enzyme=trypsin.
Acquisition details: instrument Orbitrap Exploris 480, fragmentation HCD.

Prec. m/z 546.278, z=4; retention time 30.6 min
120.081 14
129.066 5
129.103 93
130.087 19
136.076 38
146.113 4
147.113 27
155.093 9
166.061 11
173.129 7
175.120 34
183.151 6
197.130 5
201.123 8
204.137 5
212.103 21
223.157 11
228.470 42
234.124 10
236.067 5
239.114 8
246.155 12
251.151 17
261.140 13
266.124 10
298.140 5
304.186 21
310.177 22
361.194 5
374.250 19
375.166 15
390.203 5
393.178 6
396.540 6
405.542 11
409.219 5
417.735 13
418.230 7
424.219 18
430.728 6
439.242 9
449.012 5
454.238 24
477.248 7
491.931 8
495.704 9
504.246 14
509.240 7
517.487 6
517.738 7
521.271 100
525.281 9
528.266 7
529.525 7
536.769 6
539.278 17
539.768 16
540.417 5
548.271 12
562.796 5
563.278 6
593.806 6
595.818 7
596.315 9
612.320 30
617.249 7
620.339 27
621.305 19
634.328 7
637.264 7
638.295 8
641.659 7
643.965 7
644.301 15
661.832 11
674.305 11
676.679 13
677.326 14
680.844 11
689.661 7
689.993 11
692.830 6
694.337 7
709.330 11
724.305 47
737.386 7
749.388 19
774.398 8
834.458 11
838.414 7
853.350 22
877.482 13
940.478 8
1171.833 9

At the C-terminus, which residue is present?
Arginine (R)

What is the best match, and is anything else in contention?
- HQQLSDLHKQNMDIYRR (99%)

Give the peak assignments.
175.120 [y1] | 304.186 [y4(2+)] | 548.271 [y8(2+)] | 612.320 [y9(2+)] | 680.844 [y10(2+)] | 454.238 [y10(3+)] | 737.386 [y11(2+)] | 491.931 [y11(3+)] | 838.414 [y13(2+)] | 266.124 [b2] | 709.330 [b6] | 477.248 [y3-NH3] | 539.768 [y8-NH3(2+)] | 136.076 [immonium Y]